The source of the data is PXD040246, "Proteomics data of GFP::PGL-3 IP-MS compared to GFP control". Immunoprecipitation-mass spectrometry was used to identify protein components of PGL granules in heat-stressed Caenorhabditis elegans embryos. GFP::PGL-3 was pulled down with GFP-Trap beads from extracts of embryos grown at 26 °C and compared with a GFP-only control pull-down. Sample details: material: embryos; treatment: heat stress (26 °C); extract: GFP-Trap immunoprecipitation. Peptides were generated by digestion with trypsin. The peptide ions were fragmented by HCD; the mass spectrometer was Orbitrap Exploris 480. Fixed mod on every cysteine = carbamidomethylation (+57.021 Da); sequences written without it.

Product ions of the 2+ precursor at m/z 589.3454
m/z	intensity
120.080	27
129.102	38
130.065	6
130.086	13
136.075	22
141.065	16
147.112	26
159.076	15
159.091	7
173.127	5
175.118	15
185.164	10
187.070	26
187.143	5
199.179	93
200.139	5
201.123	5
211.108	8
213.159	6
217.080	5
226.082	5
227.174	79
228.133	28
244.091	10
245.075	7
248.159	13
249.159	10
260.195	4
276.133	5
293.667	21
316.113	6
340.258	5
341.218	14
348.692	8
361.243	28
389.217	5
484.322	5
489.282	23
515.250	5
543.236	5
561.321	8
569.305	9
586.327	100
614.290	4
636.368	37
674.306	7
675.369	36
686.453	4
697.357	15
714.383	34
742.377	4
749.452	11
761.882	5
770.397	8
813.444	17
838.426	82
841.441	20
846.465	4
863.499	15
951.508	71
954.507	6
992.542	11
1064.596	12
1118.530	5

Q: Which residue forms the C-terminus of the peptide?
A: Residue: lysine (K).

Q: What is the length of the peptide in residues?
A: Its length is 10 residues.

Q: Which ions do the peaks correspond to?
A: y1 147.112 | y2 260.195 | y3 361.243 | y5 561.321 | y6 675.369 | y7 838.426 | y8 951.508 | y9 1064.596 | b2 227.174 | b3 340.258 | y1-18 129.102 | y1-17 130.086 | a2 199.179 | imm. Y 136.075

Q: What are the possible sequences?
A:
- LLIYNAETLK - confident